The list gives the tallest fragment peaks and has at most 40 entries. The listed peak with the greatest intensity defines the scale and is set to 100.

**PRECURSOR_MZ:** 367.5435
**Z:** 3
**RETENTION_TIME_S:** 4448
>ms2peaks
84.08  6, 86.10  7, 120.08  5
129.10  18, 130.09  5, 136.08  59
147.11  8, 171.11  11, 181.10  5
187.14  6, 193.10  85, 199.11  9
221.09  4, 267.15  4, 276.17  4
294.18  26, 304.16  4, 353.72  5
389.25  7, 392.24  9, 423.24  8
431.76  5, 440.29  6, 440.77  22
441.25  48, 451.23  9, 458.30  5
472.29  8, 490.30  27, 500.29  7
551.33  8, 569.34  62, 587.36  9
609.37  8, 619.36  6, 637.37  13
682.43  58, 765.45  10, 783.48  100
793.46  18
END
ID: GYPTIKFFK
Chance of being right: 0.70
Competing matches: GYPTLKFFK, probability 0.25
The sequence fits with Ile and with Leu.
What each peak is (first sequence): 84.08 imm K-NH3, 86.10 imm L/I, 120.08 imm F, 129.10 y1-H2O, 130.09 y1-NH3, 136.08 imm Y, 147.11 y1, 171.11 int. PT-CO, 181.10 int. PT-H2O, 193.10 a2, 199.11 int. PT, 221.09 b2, 276.17 y2-H2O, 294.18 y2, 389.25 int. IKF, 392.24 y6^2, 423.24 y3-H2O, 431.76 y7-H2O^2, 440.29 int. PTIK, 440.77 y7^2, 441.25 y3, 490.30 int. TIKF, 551.33 y4-H2O, 569.34 y4, 587.36 int. PTIKF, 682.43 y5, 783.48 y6

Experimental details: The sample was sourced from Mus musculus. The sample: strain: CBB6F1; material: mandible (dentary); genotype: wild type; treatment: post-mortem at 21 °C; time: 24 h post-mortem. Digestion enzyme: trypsin. Source instrument: Q Exactive.